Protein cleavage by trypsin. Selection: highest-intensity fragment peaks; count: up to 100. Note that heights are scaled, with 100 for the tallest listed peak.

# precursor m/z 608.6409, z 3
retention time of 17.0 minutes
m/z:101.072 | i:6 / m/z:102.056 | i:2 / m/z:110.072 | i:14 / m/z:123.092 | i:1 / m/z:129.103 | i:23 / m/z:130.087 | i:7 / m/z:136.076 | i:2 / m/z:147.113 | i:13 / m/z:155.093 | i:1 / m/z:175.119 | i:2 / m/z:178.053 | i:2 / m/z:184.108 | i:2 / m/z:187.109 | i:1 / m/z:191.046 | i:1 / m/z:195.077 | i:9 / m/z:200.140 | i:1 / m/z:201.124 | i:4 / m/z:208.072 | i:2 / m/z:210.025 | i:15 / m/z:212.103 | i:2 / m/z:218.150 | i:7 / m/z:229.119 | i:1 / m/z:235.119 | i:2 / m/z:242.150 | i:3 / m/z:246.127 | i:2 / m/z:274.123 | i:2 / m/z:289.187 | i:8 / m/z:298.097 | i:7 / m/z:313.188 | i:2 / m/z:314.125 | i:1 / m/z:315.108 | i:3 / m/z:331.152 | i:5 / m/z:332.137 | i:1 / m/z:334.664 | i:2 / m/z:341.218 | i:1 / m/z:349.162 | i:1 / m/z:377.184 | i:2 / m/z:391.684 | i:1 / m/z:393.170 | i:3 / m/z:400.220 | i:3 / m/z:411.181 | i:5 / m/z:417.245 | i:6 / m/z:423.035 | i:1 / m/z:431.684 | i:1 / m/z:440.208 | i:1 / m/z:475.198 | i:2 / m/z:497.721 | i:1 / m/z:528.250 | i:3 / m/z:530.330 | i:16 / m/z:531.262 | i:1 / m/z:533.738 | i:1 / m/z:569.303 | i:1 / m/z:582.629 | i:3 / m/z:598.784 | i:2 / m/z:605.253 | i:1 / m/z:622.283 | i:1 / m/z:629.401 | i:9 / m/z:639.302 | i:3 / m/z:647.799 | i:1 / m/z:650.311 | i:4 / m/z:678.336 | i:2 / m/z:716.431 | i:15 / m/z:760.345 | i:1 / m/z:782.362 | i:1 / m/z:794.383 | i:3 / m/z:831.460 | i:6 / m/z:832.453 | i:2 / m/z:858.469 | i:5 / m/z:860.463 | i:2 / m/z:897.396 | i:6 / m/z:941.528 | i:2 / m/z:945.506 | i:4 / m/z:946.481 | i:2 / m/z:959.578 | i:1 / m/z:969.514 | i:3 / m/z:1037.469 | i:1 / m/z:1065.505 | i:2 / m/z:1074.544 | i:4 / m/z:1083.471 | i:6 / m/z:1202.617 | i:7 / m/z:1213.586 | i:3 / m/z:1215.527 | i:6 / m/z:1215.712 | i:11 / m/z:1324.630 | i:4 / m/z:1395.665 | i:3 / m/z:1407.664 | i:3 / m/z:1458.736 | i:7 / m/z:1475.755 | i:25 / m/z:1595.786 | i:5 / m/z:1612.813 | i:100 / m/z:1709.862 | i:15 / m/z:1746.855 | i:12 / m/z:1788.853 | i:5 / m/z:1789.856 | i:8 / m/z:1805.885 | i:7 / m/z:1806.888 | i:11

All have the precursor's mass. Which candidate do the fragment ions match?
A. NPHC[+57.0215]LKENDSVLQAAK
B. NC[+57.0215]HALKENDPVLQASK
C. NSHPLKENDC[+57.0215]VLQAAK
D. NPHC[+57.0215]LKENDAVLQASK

A

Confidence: secure
Peaks accounted for:
- Imm-Q, 101.072
- Imm-E, 102.056
- Imm-H, 110.072
- y1-18, 129.103
- y1-17, 130.087
- y1, 147.113
- a2, 184.108
- int SV, 187.109
- b2-17, 195.077
- y2-18, 200.140
- y2-17, 201.124
- b2, 212.103
- y2, 218.150
- int PH, 235.119
- int LQ, 242.150
- int C[+57.0215]L-28, 246.127
- int C[+57.0215]L, 274.123
- y3, 289.187
- int HC[+57.0215], 298.097
- int LQA, 313.188
- b3-18, 331.152
- b3-17, 332.137
- int VLQ, 341.218
- b3, 349.162
- y4-17, 400.220
- int HC[+57.0215]L, 411.181
- y4, 417.245
- b7^2+, 440.208
- y5, 530.330
- int C[+57.0215]LKE, 531.262
- b5-17, 605.253
- b5, 622.283
- y6, 629.401
- b11^2+, 647.799
- y7, 716.431
- y8, 831.460
- y9, 945.506
- y10, 1074.544
- b12, 1407.664
- y13-17, 1458.736
- y13, 1475.755
- y14-17, 1595.786
- y14, 1612.813
- y15, 1709.862